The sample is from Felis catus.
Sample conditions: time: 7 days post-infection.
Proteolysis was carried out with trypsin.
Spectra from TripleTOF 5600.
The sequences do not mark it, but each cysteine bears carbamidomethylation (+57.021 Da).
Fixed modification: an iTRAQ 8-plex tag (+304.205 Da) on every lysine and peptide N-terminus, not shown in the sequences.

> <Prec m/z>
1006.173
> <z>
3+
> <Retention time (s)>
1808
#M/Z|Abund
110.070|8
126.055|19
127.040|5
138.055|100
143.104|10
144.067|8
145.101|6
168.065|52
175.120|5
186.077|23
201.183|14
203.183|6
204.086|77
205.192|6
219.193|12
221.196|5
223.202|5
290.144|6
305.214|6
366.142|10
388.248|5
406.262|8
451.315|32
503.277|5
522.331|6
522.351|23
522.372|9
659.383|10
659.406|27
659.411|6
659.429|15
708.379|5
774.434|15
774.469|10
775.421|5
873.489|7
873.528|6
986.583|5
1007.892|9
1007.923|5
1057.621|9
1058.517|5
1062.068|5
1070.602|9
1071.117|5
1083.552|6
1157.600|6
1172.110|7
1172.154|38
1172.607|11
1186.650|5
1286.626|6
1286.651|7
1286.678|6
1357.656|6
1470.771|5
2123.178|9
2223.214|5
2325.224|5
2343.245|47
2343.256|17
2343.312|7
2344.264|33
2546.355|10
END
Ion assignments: no assignments
Best match: not identified
Neutral mass: 3015.497 Da